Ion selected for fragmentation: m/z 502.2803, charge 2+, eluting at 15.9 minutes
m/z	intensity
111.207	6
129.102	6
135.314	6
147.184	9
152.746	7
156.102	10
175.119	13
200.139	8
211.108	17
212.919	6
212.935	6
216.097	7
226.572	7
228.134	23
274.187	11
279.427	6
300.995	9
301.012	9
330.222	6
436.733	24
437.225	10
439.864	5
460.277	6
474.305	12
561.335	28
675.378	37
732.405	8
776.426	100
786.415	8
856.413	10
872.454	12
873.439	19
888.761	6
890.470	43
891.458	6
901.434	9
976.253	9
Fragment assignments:
| m/z | ion |
|---|---|
| 175.119 | y1 |
| 274.187 | y2 |
| 474.305 | y3 |
| 561.335 | y4 |
| 675.378 | y5 |
| 776.426 | y6 |
| 890.470 | y7 |
| 228.134 | b2 |
| 872.454 | y7-H2O |
| 873.439 | y7-NH3 |
| 436.733 | y7-H2O++ |
| 437.225 | y7-NH3++ |
| 211.108 | b2-NH3 |
| 200.139 | a2 |
| 216.097 | int NT |
Putative peptide: INTNSK(+72.02)VR
ID confidence: probable
Chemical formula: C41H74N14O15
Error: +0.2 ppm
Cleavages seen: 7 of 7

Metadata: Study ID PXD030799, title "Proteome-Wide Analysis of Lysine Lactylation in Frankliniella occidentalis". Source species: Frankliniella sp. BIOUG14947-G11. Conditions of this sample: material: whole insect; extract: anti-lactyllysine immunoaffinity enrichment. Protein cleavage by trypsin. Instrument: Q Exactive HF; fragmentation: HCD.